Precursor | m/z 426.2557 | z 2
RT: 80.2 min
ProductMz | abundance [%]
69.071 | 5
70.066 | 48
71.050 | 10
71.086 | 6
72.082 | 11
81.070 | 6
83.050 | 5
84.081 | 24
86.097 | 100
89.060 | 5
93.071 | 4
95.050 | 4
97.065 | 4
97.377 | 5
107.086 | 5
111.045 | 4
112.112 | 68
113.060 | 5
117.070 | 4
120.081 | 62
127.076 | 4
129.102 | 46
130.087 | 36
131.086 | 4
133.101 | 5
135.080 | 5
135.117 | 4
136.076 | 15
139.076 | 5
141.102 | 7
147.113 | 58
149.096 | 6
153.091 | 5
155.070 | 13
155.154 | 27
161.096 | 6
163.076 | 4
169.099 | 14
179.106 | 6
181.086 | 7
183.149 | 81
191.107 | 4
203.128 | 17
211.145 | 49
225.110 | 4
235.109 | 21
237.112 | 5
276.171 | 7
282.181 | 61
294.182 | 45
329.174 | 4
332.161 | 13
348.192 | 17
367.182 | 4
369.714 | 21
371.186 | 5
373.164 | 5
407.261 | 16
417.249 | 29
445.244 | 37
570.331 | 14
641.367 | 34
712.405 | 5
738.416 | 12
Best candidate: [Delta:H(2)C(2)]-IAAYLFK - probable
Precursor error: +1.8 ppm
Explained intensity: 70%
Bonds covered: 6 of 6
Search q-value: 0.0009
Observed mass: 850.497 Da
Residues whose order the peaks leave open: none
Labelled peaks:
m/z 86.097: immonium L/I
m/z 183.149: a2
m/z 112.112: a1
m/z 120.081: immonium F
m/z 282.181: b3
m/z 147.113: y1
m/z 211.145: b2
m/z 129.102: y1-18
m/z 294.182: y2
m/z 445.244: b4
m/z 130.087: y1-17
m/z 641.367: y5
m/z 417.249: prec-18^2+
m/z 84.081: immonium K-17
m/z 235.109: int AY
m/z 348.192: y6-17^2+
m/z 407.261: y3
m/z 136.076: immonium Y
m/z 570.331: y4
m/z 276.171: y2-18
m/z 712.405: y6

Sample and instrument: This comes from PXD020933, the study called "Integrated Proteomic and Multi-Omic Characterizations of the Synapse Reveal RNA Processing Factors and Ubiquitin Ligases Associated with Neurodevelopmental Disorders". The study covers Homo sapiens and Mus musculus. Conditions of this sample: strain: hiPSC-derived induced neurons; material: induced neurons; time: 3 weeks; extract: postsynaptic density fraction. The digesting enzyme was trypsin. Acquisition details: instrument Q Exactive, fragmentation HCD.